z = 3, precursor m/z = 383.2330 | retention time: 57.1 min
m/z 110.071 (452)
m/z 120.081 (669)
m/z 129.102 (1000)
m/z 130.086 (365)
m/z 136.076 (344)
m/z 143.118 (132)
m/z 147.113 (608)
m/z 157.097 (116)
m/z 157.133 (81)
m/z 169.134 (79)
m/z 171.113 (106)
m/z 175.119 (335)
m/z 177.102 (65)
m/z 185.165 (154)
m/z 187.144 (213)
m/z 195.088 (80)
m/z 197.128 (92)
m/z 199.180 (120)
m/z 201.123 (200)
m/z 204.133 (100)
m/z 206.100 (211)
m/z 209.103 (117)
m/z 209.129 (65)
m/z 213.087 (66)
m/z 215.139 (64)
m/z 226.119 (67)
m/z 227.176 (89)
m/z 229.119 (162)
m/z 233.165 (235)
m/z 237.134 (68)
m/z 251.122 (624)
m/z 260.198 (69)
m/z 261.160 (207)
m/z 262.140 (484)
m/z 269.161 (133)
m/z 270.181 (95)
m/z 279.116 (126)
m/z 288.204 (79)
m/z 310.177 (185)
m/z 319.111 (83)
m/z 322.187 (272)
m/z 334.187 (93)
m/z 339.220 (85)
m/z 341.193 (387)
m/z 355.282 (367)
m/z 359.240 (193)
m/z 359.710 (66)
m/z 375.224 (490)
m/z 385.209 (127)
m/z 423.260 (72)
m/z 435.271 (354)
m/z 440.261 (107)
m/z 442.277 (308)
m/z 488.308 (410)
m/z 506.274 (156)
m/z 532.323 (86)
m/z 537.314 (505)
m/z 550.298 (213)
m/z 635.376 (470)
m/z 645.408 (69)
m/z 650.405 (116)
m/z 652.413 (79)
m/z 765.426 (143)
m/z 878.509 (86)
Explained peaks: 147.113 [y1 +K], 204.133 [y2 +G], 341.193 [y3 +H], 440.261 [y4 +V], 537.314 [y5 +P], 269.161 [y5^2], 650.405 [y6 +I], 765.426 [y7 +D], 878.509 [y8 +L], 171.113 [b2 +LG], 270.181 [b3 +V], 129.102 [y1-18], 130.086 [y1-17], 143.118 [a2], 334.187 [int PVH], 385.209 [int GVLD], 110.071 [imm. H]
Suggested sequence: LGVLDIPVHGK, probability 99%
Theoretical neutral mass: 1146.6761 Da
Cleavages seen: 9 of 10
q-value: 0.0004
Taxon: Dehalobacter restrictus
Probably co-isolated: AHILPLM(+15.99)ALR, 3+, precursor 384.23. Ions: 175.119 [y1], 209.103 [b2], 288.204 [y2], 322.187 [b3], 359.240 [y3], 435.271 [b4], 506.274 [y4], 532.323 [b5], 645.408 [b6]

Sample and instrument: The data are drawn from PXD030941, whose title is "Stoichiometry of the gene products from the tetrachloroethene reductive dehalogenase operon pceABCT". Taxon: Dehalobacter restrictus. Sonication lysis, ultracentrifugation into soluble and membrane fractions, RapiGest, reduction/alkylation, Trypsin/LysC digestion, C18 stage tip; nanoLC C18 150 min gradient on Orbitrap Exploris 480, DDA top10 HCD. The digestion used trypsin. Data were collected with HCD fragmentation on Orbitrap Exploris 480.